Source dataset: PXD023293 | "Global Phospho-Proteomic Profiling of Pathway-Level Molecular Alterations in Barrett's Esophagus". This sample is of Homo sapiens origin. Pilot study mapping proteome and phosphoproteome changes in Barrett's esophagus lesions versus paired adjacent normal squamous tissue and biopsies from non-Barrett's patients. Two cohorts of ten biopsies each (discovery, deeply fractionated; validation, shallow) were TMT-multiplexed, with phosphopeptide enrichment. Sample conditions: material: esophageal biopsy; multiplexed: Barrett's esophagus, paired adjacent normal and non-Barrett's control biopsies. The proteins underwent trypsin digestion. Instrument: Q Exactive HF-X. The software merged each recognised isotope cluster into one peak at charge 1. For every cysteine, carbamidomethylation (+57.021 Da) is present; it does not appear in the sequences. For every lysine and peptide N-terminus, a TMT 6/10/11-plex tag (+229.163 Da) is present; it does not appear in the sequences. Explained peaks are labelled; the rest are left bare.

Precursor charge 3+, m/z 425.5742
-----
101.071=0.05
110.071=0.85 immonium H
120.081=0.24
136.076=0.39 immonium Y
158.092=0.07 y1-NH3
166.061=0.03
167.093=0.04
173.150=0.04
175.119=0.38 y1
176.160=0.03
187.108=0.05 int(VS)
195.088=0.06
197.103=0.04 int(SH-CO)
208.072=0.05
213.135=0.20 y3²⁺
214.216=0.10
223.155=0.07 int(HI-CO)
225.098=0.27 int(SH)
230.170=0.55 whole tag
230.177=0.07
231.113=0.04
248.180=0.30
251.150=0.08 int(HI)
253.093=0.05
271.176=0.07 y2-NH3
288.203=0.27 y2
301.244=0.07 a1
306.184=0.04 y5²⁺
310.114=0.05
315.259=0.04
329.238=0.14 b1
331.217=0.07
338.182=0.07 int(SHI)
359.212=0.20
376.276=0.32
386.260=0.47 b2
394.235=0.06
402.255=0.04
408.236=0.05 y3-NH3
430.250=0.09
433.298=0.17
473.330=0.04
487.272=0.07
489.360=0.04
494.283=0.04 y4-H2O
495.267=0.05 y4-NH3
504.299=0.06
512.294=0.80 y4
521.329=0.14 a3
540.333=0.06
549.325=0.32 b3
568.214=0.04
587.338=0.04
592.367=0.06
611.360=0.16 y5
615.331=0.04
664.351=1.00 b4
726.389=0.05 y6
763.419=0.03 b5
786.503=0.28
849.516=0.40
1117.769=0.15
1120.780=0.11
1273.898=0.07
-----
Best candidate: VGYDVSHIR, secure, 99%
PTMs: only the fixed ones; Calculated mass: 1273.6982 Da; Explained intensity: 65%; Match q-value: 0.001; Organism: Homo sapiens; Neutral mass: 1273.701 Da; Order not fixed by the main ion series: none